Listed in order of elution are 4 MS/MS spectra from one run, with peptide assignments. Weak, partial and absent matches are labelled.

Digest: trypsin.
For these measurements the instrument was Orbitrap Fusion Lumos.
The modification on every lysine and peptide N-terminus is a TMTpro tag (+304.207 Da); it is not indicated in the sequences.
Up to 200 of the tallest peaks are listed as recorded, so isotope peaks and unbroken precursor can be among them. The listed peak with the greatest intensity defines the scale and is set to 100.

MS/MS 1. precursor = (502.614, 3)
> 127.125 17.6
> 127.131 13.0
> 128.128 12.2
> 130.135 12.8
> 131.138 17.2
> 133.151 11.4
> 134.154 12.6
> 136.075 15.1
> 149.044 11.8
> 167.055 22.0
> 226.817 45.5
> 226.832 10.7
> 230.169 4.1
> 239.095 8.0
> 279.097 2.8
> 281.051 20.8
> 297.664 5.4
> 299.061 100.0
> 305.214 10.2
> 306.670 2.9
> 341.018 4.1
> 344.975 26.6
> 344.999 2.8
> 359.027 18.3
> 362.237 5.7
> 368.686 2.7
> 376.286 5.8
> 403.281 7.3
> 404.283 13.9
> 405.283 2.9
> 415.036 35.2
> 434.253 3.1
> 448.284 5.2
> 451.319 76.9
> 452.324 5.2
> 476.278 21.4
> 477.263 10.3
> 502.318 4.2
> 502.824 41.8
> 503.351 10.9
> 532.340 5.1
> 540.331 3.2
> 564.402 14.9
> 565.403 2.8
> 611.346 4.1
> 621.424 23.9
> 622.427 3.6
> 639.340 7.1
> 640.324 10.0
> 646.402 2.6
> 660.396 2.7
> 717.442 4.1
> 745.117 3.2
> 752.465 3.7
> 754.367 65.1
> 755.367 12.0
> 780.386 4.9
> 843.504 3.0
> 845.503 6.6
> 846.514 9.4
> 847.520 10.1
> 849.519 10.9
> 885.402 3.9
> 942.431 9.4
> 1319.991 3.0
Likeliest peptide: GNYN[+0.9840]MGLK
Estimated probability: 0.85
Other contenders: GN[+0.9840]YNMGLK 0.10
The doubt is over which residue is modified.
Matched intensity: 44%
Taxon: Bdellovibrio bacteriovorus
Measured neutral mass: 1504.820 Da
Matched peaks, taking the likeliest candidate:
* 451.32 = y1 +K
* 564.40 = y2 +L
* 621.42 = y3 +G
* 752.47 = y4 +M
* 434.25 = y5++ +N[+0.9840]
* 362.24 = b1 +G
* 476.28 = b2 +N
* 639.34 = b3 +Y
* 754.37 = b4 +N[+0.9840]
* 885.40 = b5 +M
* 942.43 = b6 +G
* 448.28 = a2
* 611.35 = a3
* 136.08 = Y immonium
* 305.21 = whole tag
* 127.13 = reporter
* 127.13 = reporter
* 128.13 = reporter
* 130.14 = reporter
* 131.14 = reporter
* 133.15 = reporter
* 134.15 = reporter
* 452.32 = y1 13C
* 565.40 = y2 13C
* 622.43 = y3 13C
* 755.37 = b4 13C

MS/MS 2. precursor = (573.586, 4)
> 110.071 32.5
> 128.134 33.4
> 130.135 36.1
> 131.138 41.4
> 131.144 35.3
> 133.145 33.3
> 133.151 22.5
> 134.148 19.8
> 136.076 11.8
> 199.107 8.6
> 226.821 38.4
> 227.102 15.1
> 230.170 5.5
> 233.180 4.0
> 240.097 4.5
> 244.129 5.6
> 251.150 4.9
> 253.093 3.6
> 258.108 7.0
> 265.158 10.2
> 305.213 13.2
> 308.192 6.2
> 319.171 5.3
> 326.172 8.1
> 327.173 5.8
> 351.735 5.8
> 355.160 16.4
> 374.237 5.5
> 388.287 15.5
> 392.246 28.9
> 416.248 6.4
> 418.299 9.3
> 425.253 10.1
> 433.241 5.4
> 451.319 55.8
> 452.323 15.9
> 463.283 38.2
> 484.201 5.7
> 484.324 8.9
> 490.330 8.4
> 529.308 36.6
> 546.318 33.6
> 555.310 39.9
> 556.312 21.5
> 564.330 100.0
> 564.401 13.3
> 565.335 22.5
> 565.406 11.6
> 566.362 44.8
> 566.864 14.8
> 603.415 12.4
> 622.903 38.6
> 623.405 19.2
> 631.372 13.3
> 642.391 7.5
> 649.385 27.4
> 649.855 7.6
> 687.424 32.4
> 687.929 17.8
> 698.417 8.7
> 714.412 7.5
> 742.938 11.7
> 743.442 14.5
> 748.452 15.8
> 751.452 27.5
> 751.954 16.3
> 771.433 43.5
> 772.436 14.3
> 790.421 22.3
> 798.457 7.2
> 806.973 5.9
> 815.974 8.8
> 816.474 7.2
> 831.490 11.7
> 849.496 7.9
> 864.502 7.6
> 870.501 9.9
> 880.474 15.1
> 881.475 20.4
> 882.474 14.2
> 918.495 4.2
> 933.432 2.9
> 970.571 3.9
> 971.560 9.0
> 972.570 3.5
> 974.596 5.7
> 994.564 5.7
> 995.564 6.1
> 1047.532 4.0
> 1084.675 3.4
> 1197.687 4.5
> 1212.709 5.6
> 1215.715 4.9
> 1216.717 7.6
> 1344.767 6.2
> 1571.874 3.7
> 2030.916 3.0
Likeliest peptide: SATPEQELGKLPLGSR
Estimated probability: 0.99
Other contenders: -
Matched intensity: 58%
Measured neutral mass: 2290.315 Da
Matched peaks:
* 319.17 = y3 +GSR
* 529.31 = y5 +PL
* 265.16 = y5++
* 642.39 = y6 +L
* 566.36 = y8++ +GK
* 622.90 = y9++ +L
* 687.42 = y10++ +E
* 751.45 = y11++ +Q
* 815.97 = y12++ +E
* 864.50 = y13++ +P
* 392.25 = b1 +S
* 463.28 = b2 +A
* 564.33 = b3 +T
* 790.42 = b5 +PE
* 1047.53 = b7 +QE
* 742.94 = y11-NH3++
* 806.97 = y12-H2O++
* 546.32 = b3-H2O
* 199.11 = int TP
* 227.10 = int PE
* 240.10 = int EQ-H2O
* 258.11 = int EQ
* 355.16 = int PEQ
* 484.20 = int PEQE
* 490.33 = int GK
* 603.42 = int LGK
* 305.21 = whole tag
* 128.13 = reporter
* 130.14 = reporter
* 131.14 = reporter
* 131.14 = reporter
* 133.15 = reporter
* 133.15 = reporter
* 134.15 = reporter
* 565.34 = b3 13C
* 566.86 = y8++ 13C
* 623.41 = y9++ 13C
* 687.93 = y10++ 13C
* 743.44 = y11-NH3++ 13C
* 751.95 = y11++ 13C
* 816.47 = y12++ 13C

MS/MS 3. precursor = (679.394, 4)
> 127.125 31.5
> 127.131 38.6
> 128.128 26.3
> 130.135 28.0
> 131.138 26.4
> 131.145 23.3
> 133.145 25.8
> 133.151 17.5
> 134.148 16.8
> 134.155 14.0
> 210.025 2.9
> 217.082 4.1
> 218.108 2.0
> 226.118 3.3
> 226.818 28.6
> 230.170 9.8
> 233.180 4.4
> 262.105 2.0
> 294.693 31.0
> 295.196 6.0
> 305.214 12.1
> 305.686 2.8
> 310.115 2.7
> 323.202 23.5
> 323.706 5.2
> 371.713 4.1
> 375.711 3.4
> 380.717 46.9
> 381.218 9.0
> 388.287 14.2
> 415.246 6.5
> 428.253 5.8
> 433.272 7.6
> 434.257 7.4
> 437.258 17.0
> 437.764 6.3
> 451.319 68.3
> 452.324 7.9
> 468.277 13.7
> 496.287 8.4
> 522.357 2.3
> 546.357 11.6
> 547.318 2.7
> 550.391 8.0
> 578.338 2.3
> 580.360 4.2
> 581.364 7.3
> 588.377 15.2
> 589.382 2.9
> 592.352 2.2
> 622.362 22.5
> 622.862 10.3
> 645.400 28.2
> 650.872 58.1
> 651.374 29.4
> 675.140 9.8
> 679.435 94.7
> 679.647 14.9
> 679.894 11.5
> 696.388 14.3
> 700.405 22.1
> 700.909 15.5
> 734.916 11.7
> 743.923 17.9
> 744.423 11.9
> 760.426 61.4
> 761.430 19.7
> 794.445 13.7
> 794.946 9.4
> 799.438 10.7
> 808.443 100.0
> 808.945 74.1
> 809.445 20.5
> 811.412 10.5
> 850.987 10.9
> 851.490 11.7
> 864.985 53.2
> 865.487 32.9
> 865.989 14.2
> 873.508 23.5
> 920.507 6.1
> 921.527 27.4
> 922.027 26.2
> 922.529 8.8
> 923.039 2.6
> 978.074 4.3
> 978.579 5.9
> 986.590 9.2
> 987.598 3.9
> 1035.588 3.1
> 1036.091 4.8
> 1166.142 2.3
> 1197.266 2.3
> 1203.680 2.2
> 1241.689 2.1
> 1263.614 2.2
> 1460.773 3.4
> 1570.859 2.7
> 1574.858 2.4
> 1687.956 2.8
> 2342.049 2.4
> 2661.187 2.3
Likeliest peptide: YLDDKGVSEILIN[+0.9840]GHK
Estimated probability: 0.99
Other contenders: -
Matched intensity: 79%
Taxon: Bdellovibrio bacteriovorus
Measured neutral mass: 2713.547 Da
Matched peaks:
* 451.32 = y1 +K
* 588.38 = y2 +H
* 294.69 = y2++
* 645.40 = y3 +G
* 323.20 = y3++
* 760.43 = y4 +N[+0.9840]
* 380.72 = y4++
* 873.51 = y5 +I
* 437.26 = y5++
* 986.59 = y6 +L
* 468.28 = b1 +Y
* 581.36 = b2 +L
* 696.39 = b3 +D
* 811.41 = b4 +D
* 622.36 = b5++ +K
* 650.87 = b6++ +G
* 700.41 = b7++ +V
* 743.92 = b8++ +S
* 808.44 = b9++ +E
* 864.99 = b10++ +I
* 921.53 = b11++ +L
* 978.07 = b12++ +I
* 1035.59 = b13++ +N[+0.9840]
* 734.92 = b8-H2O++
* 799.44 = b9-H2O++
* 675.14 = precursor-NH3++++
* 217.08 = int SE
* 310.12 = int N[+0.9840]GH
* 305.21 = whole tag
* 127.13 = reporter
* 127.13 = reporter
* 128.13 = reporter
* 130.14 = reporter
* 131.14 = reporter
* 131.15 = reporter
* 133.15 = reporter
* 133.15 = reporter
* 134.15 = reporter
* 134.16 = reporter
* 295.20 = y2++ 13C
* 323.71 = y3++ 13C
* 381.22 = y4++ 13C
* 437.76 = y5++ 13C
* 452.32 = y1 13C
* 589.38 = y2 13C
* 622.86 = b5++ 13C
* 651.37 = b6++ 13C
* 700.91 = b7++ 13C
* 744.42 = b8++ 13C
* 761.43 = y4 13C
* 808.95 = b9++ 13C
* 809.45 = b9++ 13C2
* 865.49 = b10++ 13C
* 865.99 = b10++ 13C2
* 922.03 = b11++ 13C
* 922.53 = b11++ 13C2
* 923.04 = b11++ 13C3
* 978.58 = b12++ 13C
* 987.60 = y6 13C
* 1036.09 = b13++ 13C

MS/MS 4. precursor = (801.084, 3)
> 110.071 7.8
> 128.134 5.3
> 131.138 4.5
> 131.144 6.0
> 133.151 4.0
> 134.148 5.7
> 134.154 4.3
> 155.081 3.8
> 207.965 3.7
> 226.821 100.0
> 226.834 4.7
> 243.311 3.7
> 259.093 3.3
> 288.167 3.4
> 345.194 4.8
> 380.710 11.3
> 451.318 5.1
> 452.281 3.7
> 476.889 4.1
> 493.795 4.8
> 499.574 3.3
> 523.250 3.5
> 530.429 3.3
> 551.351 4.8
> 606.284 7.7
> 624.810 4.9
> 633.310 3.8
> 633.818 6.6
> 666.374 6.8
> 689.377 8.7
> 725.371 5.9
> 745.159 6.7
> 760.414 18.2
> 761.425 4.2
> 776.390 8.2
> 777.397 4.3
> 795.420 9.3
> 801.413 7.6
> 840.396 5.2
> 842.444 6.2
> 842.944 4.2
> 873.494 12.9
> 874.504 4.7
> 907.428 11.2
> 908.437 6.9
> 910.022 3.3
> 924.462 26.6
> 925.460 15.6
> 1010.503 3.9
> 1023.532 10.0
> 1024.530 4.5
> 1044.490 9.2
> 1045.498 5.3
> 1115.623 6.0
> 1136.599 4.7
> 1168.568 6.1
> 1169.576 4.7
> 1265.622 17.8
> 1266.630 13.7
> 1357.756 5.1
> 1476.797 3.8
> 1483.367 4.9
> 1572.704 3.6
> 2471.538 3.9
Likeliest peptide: FVDEEVLPGTGLDAAAFW[+3.9949]R
Estimated probability: 0.80
Other contenders: -
Measured neutral mass: 2400.230 Da
Matched peaks:
* 725.37 = y6
* 840.40 = y7 +D
* 1010.50 = y9 +GL
* 1168.57 = y11 +GT
* 1265.62 = y12 +P
* 633.31 = y12++
* 452.28 = b1 +F
* 551.35 = b2 +V
* 666.37 = b3 +D
* 795.42 = b4 +E
* 924.46 = b5 +E
* 1023.53 = b6 +V
* 1136.60 = b7 +L
* 624.81 = y12-NH3++
* 128.13 = reporter
* 131.14 = reporter
* 131.14 = reporter
* 133.15 = reporter
* 134.15 = reporter
* 134.15 = reporter
* 925.46 = b5 13C
* 1024.53 = b6 13C
* 1169.58 = y11 13C
* 1266.63 = y12 13C